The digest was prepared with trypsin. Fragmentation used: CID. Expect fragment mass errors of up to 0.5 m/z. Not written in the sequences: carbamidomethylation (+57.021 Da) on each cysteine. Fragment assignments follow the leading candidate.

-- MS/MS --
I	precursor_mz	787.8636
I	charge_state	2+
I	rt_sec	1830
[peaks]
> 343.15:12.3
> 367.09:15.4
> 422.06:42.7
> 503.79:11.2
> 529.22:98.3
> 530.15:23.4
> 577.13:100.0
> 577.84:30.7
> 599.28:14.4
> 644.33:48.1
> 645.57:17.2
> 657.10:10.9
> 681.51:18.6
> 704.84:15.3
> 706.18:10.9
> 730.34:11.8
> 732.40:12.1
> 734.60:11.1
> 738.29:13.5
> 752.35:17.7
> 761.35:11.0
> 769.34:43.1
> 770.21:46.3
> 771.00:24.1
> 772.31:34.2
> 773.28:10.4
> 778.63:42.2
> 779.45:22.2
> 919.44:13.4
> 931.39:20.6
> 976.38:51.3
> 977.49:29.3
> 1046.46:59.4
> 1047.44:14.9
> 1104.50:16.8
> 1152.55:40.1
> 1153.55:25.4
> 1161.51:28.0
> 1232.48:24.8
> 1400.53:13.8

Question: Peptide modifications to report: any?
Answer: Modifications to report: none.

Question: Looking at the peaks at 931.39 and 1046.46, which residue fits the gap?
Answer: The difference is 115.07, which corresponds to aspartate (D), residue mass 115.03.

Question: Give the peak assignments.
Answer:
  343.15 b3
  529.22 y4
  530.15 y4 M+1
  599.28 b6
  644.33 y5
  681.51 y12(2+)
  738.29 y13(2+)
  772.31 y6
  773.28 y6 M+1
  778.63 precursor-H2O(2+)
  919.44 y7
  931.39 b9
  976.38 y8
  977.49 y8 M+1
  1046.46 b10
  1047.44 b10 M+1
  1104.50 y9
  1161.51 y10
  1232.48 y11
  1400.53 b13

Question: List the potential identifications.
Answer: VNEAGQGFQDPQER
ID confidence: firm